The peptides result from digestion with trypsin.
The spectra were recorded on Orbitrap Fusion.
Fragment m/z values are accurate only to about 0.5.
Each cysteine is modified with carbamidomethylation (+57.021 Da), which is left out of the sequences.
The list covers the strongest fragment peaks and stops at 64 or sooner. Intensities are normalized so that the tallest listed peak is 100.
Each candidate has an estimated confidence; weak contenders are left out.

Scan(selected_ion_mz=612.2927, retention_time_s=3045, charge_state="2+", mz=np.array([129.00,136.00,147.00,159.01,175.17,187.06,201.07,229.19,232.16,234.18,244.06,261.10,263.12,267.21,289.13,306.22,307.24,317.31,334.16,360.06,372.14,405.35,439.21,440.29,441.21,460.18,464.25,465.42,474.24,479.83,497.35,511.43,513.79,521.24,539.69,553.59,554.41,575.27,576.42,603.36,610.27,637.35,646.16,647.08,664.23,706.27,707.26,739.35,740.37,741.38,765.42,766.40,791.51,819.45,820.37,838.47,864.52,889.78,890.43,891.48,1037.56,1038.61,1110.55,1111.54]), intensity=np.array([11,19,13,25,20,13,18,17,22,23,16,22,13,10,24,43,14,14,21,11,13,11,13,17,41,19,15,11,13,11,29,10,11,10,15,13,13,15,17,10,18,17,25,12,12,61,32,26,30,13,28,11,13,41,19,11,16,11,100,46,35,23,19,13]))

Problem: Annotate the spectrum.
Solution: 175.17 -> y1+ +R; 521.24 -> y3+ +CW; 706.27 -> y5+ +GQ; 819.45 -> y6+ +I; 890.43 -> y7+ +A; 1037.56 -> y8+ +F; 334.16 -> b2+ +WF; 405.35 -> b3+ +A; 575.27 -> b5+ +IG; 306.22 -> a2+; 603.36 -> precursor-H2O++; 707.26 -> y5+ M+1; 820.37 -> y6+ M+1; 891.48 -> y7+ M+1; 1038.61 -> y8+ M+1

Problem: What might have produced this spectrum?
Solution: WFAIGQCWR, 99%

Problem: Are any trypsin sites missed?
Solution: It has none.

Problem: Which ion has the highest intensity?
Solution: m/z: 890.43 | Ion: y7+ | Description: the last 7 residues (AIGQCWR), charge 1+